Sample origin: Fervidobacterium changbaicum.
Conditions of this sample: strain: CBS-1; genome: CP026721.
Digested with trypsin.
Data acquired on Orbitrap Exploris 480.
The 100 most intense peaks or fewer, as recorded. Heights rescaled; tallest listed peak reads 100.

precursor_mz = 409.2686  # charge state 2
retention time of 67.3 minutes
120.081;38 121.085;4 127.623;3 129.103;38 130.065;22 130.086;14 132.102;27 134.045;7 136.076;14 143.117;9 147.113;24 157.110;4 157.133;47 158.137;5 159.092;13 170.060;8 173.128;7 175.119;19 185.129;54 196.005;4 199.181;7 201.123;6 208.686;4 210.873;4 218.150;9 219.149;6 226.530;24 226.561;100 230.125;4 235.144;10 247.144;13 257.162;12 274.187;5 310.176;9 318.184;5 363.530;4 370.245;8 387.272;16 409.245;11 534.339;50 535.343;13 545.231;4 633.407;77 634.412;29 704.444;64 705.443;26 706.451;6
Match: IAVFLVR (prob. 99%)
Matched intensity: 56% | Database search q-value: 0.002 | From protein: SLH domain-containing protein (CBS1_07150, A0AAE5XC89) | Protein positions: 62-68 | Protein's organism: Fervidobacterium changbaicum | Cleavage: one end was not made by the enzyme
Interpreted peaks: Imm-F 120.08; Imm-F isotope 121.09; y1-H2O 157.11; a2 157.13; a2 isotope 158.14; y1 175.12; b2 185.13; internal VF-CO 219.15; internal VF 247.14; y2-NH3 257.16; y2 274.19; y3-NH3 370.25; y3 387.27; y4 534.34; y4 isotope 535.34; y5 633.41; y5 isotope 634.41; y6 704.44; y6 isotope 705.44; y6 2nd isotope 706.45